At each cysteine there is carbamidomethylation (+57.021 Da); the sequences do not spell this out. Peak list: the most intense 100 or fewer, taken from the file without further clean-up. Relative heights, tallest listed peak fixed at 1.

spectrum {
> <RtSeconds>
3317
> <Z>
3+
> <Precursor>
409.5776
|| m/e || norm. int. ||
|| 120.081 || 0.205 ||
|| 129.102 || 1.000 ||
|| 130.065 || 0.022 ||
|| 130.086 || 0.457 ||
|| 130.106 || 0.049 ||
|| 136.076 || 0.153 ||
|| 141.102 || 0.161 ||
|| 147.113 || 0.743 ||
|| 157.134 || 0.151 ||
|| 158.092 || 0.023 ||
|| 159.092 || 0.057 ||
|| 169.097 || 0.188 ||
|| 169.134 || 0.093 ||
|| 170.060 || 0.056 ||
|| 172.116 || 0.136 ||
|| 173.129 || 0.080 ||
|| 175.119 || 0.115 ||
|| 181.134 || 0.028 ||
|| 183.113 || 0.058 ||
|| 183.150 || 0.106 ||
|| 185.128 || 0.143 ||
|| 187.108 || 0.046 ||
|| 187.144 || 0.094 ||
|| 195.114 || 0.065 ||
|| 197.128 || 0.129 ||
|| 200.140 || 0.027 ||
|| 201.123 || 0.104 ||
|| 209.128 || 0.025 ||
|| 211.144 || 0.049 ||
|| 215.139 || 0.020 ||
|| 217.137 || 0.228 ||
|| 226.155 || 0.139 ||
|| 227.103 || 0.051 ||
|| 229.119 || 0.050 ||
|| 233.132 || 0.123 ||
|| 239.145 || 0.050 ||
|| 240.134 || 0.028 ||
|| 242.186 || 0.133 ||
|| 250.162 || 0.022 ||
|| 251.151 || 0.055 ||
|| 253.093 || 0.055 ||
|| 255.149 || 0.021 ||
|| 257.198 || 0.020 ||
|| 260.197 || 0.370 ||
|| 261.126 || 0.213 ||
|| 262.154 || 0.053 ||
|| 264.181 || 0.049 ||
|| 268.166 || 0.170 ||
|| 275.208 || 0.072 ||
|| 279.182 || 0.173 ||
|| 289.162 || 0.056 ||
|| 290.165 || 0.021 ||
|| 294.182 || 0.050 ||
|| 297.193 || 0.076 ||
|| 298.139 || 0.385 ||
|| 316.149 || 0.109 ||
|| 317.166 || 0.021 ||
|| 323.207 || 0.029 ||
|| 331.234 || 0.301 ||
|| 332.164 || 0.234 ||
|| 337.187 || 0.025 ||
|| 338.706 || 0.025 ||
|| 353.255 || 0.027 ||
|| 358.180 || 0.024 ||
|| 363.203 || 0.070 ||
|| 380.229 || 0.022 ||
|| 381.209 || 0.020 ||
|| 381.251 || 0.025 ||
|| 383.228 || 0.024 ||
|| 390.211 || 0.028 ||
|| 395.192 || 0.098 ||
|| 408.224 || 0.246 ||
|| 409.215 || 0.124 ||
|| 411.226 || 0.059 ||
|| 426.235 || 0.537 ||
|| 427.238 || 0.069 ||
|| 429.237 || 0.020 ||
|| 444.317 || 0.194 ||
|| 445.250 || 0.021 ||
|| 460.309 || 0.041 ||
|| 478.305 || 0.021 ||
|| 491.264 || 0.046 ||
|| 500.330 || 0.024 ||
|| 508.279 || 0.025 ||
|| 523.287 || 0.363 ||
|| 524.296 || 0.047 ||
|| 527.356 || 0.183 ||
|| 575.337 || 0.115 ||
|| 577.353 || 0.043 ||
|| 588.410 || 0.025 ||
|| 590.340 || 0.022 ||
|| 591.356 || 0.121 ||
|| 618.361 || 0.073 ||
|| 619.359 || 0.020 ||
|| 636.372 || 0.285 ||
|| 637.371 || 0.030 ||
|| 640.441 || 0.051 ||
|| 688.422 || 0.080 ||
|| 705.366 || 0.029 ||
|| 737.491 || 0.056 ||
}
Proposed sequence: KPAEPLM[Oxidation]IAIK [very high]
PTMs: oxidation on M7
Monoisotopic mass: 1225.7104 Da
Error: +0.4 ppm
Intensity explained: 56%
Bond coverage: 9 of 10
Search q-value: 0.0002
Source protein: Large ribosomal subunit protein uL13 (rplM, Q73PE7)
Position in protein: 96-106
Organism: Treponema denticola
Explained peaks: y1-H2O (129.102), y1 (147.113), b4 (426.235), y1-NH3 (130.086), int. PAE (298.139), y2 (260.197), b5 (523.287), y3 (331.234), b6 (636.372), int. M[Oxidation]IA (332.164), y4 (444.317), y5-CH4SO (527.356), b3-H2O (279.182), b2 (226.155), y2-H2O (242.186), y5 (591.356), int. PAEP (395.192), b3 (297.193), b6-H2O (618.361), b4 isotope (427.238), int. AEPL (411.226), y7-CH4SO (737.491), y6-CH4SO (640.441), y1-H2O isotope (130.106), b5 isotope (524.296), b6 isotope (637.371), int. PAEPL (508.279), b2-NH3 (209.128), int. PLM[Oxidation] (358.180), int. LM[Oxidation]IA (445.250), b6-H2O isotope (619.359)

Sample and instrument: The sample under study is from Treponema denticola ATCC 35405. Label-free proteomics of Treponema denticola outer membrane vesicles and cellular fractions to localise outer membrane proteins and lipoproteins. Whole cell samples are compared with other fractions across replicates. Sample conditions: strain: ATCC 35405. Digestion protease: trypsin. MS/MS acquired on Q Exactive.